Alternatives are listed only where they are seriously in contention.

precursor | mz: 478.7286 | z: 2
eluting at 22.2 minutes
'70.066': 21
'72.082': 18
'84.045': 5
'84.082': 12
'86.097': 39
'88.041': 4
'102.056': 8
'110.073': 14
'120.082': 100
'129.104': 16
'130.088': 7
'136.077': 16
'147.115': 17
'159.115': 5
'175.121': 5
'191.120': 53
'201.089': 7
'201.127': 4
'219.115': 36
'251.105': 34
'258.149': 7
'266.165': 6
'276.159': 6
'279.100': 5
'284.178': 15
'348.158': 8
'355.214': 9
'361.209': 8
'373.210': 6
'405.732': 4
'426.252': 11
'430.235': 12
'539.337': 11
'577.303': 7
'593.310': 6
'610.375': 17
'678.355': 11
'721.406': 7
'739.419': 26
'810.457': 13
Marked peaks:
70.066: imm P
84.045: imm E-H2O
84.082: imm K-NH3
88.041: a1
102.056: imm E
120.082: imm F
129.104: y1-H2O
130.088: y1-NH3
136.077: imm Y
147.115: y1
251.105: a2
258.149: y2-H2O
276.159: y2
279.100: b2
373.210: y3
430.235: y4
577.303: y5
678.355: y6
Rank 1: DYTFGPEK
How sure: almost certain, 99%
Modified residues: none
Chemical formula: C44H61N9O15
Calculated mass: 955.4287 Da
Share of listed intensity explained: 48%
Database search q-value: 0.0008
Neutral mass: 955.443 Da
Stretches of unproven order: D1-Y2

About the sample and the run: The origin of the sample is Homo sapiens. Sample conditions: strain: HK-2; material: cells. Protease used: trypsin. Instrument: Q Exactive, HCD.